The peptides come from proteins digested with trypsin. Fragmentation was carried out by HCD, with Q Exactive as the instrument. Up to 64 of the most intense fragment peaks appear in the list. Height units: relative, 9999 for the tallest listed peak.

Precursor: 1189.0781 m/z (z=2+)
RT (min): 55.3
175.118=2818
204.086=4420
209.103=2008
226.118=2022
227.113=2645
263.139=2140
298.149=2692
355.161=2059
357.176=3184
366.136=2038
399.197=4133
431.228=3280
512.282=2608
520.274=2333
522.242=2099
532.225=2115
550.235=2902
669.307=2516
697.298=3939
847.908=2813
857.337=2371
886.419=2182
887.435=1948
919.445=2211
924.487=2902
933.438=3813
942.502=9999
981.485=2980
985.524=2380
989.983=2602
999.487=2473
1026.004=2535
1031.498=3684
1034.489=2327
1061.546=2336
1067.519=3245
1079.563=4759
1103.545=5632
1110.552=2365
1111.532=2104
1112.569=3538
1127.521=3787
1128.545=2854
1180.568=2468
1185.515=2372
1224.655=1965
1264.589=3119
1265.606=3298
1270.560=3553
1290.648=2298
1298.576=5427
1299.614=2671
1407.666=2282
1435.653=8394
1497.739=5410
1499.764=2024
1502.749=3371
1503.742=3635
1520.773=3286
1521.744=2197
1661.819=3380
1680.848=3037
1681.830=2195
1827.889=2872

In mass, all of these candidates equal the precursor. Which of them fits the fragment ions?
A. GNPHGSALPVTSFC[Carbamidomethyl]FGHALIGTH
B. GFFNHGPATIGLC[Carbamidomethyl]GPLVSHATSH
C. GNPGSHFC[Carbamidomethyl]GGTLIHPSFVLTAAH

C = GNPGSHFC[Carbamidomethyl]GGTLIHPSFVLTAAH.

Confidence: 99%
Marked peaks:
y2-H2O: 209.103
y2: 227.113
y3: 298.149
y4: 399.197
int(PSFV): 431.228
y5: 512.282
a6: 522.242
b6-H2O: 532.225
b6: 550.235
a7: 669.307
b7: 697.298
b8: 857.337
y9-H2O: 924.487
b18²⁺: 933.438
y9: 942.502
b19²⁺: 989.983
b20-H2O²⁺: 1031.498
y10-H2O: 1061.546
b21-NH3²⁺: 1067.519
y10: 1079.563
y21²⁺: 1103.545
b22²⁺: 1111.532
p-NH3²⁺: 1180.568
b12: 1185.515
b13: 1298.576
b14: 1435.653
y16: 1680.848